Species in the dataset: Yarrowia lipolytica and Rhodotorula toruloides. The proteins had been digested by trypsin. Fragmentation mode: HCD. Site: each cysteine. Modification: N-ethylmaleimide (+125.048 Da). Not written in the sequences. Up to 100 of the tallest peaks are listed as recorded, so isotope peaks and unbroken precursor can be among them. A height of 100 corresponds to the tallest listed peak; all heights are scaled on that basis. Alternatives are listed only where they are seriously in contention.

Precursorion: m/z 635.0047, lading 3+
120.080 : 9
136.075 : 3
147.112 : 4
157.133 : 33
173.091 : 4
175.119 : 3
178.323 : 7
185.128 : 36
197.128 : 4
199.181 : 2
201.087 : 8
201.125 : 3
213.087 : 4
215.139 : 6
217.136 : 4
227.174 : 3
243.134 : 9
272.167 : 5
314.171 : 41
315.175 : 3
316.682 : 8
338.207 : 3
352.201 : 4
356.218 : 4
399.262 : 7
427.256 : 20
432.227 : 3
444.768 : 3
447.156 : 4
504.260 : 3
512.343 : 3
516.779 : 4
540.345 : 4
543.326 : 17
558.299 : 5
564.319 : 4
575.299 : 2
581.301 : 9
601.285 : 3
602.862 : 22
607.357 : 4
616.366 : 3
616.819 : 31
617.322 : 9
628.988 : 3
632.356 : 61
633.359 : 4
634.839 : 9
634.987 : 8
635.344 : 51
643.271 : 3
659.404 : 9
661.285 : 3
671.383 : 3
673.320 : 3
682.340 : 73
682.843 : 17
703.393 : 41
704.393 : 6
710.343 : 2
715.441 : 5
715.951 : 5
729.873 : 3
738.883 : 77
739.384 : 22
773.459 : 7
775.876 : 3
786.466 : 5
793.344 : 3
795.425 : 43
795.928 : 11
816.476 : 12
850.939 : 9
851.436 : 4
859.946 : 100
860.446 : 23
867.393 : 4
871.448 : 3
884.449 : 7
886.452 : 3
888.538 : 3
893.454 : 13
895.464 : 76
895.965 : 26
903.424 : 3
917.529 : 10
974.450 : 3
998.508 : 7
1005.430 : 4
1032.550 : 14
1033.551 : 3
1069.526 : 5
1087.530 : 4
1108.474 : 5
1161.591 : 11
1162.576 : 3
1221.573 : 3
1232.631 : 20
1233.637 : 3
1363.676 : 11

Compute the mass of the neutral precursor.
Neutral mass = 3 × (m/z − 1.00728) = 1901.992 Da.

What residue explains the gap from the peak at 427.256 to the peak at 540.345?
Gap 113.089: leucine or isoleucine (L/I), residue mass 113.084.

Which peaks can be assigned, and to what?
y1: 147.112
a2: 157.133
int AE-CO: 173.091
b2: 185.128
int TI-H2O: 197.128
int LL-CO: 199.181
int AE: 201.087
int TI: 215.139
int LL: 227.174
int EL: 243.134
b3: 314.171
b3 13C: 315.175
y5++: 316.682
int ELL-H2O: 338.207
y6++: 352.201
int ELL: 356.218
a4: 399.262
b4: 427.256
int MAED: 447.156
a5: 512.343
y9++: 516.779
b5: 540.345
y10++: 581.301
y11++: 616.819
y11++ 13C: 617.322
y5: 632.356
y5 13C: 633.359
b6: 671.383
y12++: 682.340
y12++ 13C: 682.843
y6: 703.393
y6 13C: 704.393
y13-H2O++: 729.873
y13++: 738.883
y13++ 13C: 739.384
y14++: 795.425
y14++ 13C: 795.928
y7: 816.476
y15-H2O++: 850.939
y15-H2O++ 13C: 851.436
y15++: 859.946
y15++ 13C: 860.446
y16-H2O++: 886.452
y16++: 895.464
y16++ 13C: 895.965
y8: 917.529
y9: 1032.550
y9 13C: 1033.551
b10-H2O: 1069.526
b10: 1087.530
y10: 1161.591
y11: 1232.631
y11 13C: 1233.637
y12: 1363.676

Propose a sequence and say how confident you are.
IAELLMAEDTIAPMTRK, 99%